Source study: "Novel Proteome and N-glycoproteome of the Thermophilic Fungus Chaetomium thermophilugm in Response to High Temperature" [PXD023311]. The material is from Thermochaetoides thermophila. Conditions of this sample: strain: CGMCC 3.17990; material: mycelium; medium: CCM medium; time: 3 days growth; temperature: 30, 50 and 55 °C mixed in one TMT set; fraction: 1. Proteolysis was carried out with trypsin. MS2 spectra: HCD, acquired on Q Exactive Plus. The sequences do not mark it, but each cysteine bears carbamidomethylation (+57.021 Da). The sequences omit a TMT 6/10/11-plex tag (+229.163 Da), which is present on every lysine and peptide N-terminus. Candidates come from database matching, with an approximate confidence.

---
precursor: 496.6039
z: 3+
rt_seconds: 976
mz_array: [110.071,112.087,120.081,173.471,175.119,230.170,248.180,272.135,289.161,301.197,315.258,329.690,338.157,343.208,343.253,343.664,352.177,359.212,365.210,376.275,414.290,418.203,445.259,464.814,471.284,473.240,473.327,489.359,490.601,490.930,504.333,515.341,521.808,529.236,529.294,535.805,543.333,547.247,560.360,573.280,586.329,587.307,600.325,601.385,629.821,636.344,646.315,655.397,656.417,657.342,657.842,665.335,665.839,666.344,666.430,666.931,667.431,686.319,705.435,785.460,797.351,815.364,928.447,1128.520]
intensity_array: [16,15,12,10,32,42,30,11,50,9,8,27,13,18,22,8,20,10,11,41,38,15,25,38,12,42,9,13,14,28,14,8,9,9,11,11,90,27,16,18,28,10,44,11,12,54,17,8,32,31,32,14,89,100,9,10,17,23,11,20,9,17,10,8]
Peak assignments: y1 = 175.119 | y2 = 289.161 | y3 = 418.203 | y4 = 547.247 | y5 2+ = 352.177 | y7 2+ = 473.240 | y9 2+ = 573.280 | b1 = 343.253 | b2 = 414.290 | b3 = 543.333 | b4 = 656.417 | b5 = 785.460 | b6 2+ = 471.284 | b7 2+ = 535.805 | b8 2+ = 600.325 | b9 2+ = 657.342 | y2-NH3 = 272.135 | y4-H2O = 529.236 | y5-NH3 = 686.319 | y5-NH3 2+ = 343.664 | y6-NH3 = 815.364 | y7-NH3 = 928.447 | y9-NH3 = 1128.520 | a1 = 315.258 | a3 = 515.341 | p-H2O 3+ = 490.601 | p-NH3 3+ = 490.930 | imm(R-NH3) = 112.087 | cleaved tag = 230.170 | b9 2+ isotope = 657.842
Match: LAELEREENR (high, 99%)
Modifications: only the fixed ones | Formula: C59[13C]4H107N18[15N]O22 | Calculated monoisotopic mass: 1486.7943 Da | Precursor mass error: -2.9 ppm | Backbone bonds with an ion: 9 of 9 | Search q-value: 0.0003 | Organism: Chaetomium thermophilum